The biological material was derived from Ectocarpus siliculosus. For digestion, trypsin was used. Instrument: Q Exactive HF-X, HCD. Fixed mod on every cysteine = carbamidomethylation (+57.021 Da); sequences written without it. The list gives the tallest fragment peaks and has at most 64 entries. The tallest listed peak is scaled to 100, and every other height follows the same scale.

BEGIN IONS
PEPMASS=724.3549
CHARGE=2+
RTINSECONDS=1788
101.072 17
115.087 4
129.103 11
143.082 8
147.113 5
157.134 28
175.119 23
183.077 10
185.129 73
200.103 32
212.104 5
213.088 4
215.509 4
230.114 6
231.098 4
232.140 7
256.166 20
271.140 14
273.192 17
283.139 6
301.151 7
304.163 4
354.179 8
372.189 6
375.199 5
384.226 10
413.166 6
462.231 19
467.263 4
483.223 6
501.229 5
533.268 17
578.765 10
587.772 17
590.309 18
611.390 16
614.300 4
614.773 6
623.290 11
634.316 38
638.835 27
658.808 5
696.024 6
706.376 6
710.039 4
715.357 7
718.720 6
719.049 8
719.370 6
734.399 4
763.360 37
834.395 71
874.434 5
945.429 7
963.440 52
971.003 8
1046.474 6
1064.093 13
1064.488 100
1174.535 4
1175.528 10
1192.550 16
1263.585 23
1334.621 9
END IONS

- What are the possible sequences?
  IAAQTEAETASAER
ID confidence: 0.99

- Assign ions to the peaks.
  101.072 -> imm(Q); 115.087 -> internal-AA-28; 143.082 -> internal-AA; 157.134 -> a2; 175.119 -> y1; 185.129 -> b2; 200.103 -> internal-AQ; 212.104 -> internal-QT-18; 213.088 -> internal-TE-18; 230.114 -> internal-QT; 231.098 -> internal-TE; 256.166 -> b3; 271.140 -> internal-AAQ; 283.139 -> internal-AQT-18; 301.151 -> internal-AQT; 304.163 -> y2; 372.189 -> internal-AAQT; 375.199 -> y3; 384.226 -> b4; 462.231 -> y4; 467.263 -> b5-18; 533.268 -> y5; 587.772 -> y11-18^2; 623.290 -> y12-18^2; 634.316 -> y6; 658.808 -> y13-18^2; 715.357 -> p-18^2; 763.360 -> y7; 834.395 -> y8; 945.429 -> y9-18; 963.440 -> y9; 1046.474 -> y10-18; 1064.488 -> y10; 1174.535 -> y11-18; 1175.528 -> y11-17; 1192.550 -> y11; 1263.585 -> y12; 1334.621 -> y13

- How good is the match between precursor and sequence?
  The calculated m/z is 724.3548, so the error is +0.1 ppm.

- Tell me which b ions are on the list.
  b2, b3 and b4.

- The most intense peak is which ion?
  m/z 1064.488 is labelled y10, which refers to the last 10 residues (TEAETASAER), charge 1+.

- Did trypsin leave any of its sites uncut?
  None were missed.